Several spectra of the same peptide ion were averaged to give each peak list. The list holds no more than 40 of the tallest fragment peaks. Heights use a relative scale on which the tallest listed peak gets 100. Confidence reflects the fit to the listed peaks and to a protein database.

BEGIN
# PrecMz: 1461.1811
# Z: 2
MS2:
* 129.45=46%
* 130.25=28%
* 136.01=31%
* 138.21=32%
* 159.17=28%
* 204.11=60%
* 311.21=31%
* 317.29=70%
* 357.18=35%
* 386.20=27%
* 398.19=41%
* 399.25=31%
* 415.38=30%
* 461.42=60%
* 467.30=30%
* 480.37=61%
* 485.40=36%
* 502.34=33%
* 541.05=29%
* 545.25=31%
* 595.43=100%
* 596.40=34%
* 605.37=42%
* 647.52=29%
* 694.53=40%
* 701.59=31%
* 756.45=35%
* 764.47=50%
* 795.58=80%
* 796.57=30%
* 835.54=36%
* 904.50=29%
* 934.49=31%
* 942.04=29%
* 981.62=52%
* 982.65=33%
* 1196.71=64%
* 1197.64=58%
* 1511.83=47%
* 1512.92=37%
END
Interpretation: GFSTGLSYM[Oxidation]YSSLSEVSQWTVDYLGK - probable
PTMs: oxidation on M9
Theoretical neutral mass: 2920.3477 Da
Backbone bonds with an ion: 9 of 25
Fragment matches: 136.01 imm Y | 159.17 imm W | 204.11 y2 | 317.29 y3 | 480.37 y4 | 595.43 y5 | 596.40 y5 13C | 694.53 y6 | 756.45 y13++ | 795.58 y7 | 796.57 y7 13C | 981.62 y8 | 982.65 y8 13C | 1196.71 y10 | 1197.64 y10 13C | 1511.83 y13 | 1512.92 y13 13C

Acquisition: Organism of origin: Zea mays. Fragmentation mode: HCD. Expect fragment mass errors of up to 0.5 m/z.